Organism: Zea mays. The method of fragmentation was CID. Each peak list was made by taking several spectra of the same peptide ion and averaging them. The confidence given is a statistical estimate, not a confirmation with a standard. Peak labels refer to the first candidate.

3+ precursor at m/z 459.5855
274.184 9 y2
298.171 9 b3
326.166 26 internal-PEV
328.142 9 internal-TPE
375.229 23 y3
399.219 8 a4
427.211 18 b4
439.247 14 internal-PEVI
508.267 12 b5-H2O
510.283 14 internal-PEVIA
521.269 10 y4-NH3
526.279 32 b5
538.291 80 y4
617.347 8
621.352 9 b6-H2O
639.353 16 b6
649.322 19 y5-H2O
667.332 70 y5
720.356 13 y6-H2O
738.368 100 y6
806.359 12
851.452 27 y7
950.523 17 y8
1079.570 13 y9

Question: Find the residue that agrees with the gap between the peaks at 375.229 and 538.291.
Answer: A difference of 163.062 is observed; it matches tyrosine (Y), residue mass 163.063.

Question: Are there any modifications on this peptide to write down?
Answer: No, there is none to report.

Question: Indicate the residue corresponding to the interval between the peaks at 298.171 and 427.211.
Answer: Gap 129.040: glutamate (E), residue mass 129.043.

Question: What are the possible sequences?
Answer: VTPEVIAEYTVR
Estimated confidence: 0.99
Also possible: nothing close

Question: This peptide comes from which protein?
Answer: Fructose-bisphosphate aldolase, cytoplasmic isozyme (P08440), residues 238 to 249.

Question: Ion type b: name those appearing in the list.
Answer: b3, b4, b5 and b6.

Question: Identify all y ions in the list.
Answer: y2, y3, y4, y5, y6, y7, y8 and y9.